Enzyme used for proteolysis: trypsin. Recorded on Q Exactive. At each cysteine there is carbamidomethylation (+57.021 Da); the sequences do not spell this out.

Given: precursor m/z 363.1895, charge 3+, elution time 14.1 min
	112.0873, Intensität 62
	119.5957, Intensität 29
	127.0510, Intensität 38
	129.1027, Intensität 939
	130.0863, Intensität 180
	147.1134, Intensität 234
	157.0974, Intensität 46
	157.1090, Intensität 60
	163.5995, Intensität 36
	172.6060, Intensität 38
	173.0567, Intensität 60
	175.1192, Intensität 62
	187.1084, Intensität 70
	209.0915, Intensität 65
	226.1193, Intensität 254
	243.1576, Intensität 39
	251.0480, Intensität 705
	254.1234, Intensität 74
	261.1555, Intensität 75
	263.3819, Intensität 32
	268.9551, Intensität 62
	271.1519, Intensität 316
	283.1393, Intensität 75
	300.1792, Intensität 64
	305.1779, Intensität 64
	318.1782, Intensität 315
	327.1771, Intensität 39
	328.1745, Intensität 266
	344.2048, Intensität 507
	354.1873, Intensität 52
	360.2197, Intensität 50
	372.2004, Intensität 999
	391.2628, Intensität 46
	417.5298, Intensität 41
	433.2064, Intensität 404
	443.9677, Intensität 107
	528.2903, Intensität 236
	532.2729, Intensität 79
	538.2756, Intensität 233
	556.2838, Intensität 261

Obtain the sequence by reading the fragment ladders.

Neutral mass 1086.547 Da (precursor m/z 363.1895, 3+).

y series | from C-terminus | start H2O + H+ (19.018):
y1 147.1134: +128.0956 = K
y2 261.1555: +114.0421 = N
y3 318.1782: +57.0227 = G
y4 433.2064: +115.0282 = D
y5 532.2729: +99.0665 = V
End of the y ladder to MH+: 555.28 = unidentified residues

Reading the b ions from the N-terminus, with a proton (1.007) as the start:
b2 271.1519: +270.1446 = tentatively N + R, order unknown
b3 372.2004: +101.0485 = T
b5 556.2838: +184.0834 = tentatively P + S, order unknown

These singly charged ions give only part of the sequence: <270.1446>T<184.0834>VDGNK.

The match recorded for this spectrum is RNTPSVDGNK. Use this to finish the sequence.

RN accounts for the 270.1446 gap (calc. 270.144).
PS accounts for the 184.0834 gap (calc. 184.085).
Whole peptide: calculated 1086.542 Da, measured 1086.547.

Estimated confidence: 0.99
Fragment assignments: 112.09 (R-NH3 immonium) | 129.10 (y1-H2O) | 130.09 (y1-NH3) | 147.11 (y1) | 173.06 (internal DG) | 187.11 (internal SV) | 243.16 (a2) | 254.12 (b2-NH3) | 261.16 (y2) | 271.15 (b2) | 318.18 (y3) | 344.20 (a3) | 354.19 (b3-H2O) | 372.20 (b3) | 433.21 (y4) | 528.29 (a5) | 532.27 (y5) | 538.28 (b5-H2O) | 556.28 (b5)